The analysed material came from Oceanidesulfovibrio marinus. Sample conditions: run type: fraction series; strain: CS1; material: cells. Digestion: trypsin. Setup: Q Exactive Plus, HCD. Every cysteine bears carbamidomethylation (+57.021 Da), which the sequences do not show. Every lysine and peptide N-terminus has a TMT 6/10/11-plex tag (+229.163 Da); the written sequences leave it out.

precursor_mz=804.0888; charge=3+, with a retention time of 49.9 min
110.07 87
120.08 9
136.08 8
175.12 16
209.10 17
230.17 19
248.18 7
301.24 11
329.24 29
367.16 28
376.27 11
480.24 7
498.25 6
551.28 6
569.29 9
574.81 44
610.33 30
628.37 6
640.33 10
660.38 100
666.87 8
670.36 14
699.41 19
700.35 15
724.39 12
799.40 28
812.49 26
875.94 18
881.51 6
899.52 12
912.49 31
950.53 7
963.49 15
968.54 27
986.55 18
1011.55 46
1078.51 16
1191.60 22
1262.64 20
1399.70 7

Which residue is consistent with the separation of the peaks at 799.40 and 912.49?
Observed difference: 113.09. Matching residue: leucine or isoleucine (L/I). Residue mass: 113.08.

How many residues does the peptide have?
Residue count: 19.

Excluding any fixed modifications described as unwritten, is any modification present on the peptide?
None to report.

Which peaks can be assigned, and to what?
y1 +R (175.12), y5 (660.38), y8 +STD (963.49), y9 +D (1078.51), y10 +L (1191.60), y11 +A (1262.64), y12 +H (1399.70), y12^2 (700.35), b1 +V (329.24), b4 +PED (670.36), b5 +E (799.40), b6 +I (912.49), b7 +V (1011.55), b8^2 +H (574.81), b9^2 +A (610.33), b10^2 +L (666.87), b11^2 +D (724.39), b14^2 +STD (875.94), a1 (301.24), internal HA (209.10), Imm-H (110.07), Imm-F (120.08), intact tag (230.17)

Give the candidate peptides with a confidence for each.
VPEDEIVHALDSTDPQFIR (high)

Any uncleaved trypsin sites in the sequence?
No missed sites.

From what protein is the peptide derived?
Histidinol dehydrogenase (hisD, A0ABX6NEK1), residues 69 to 87.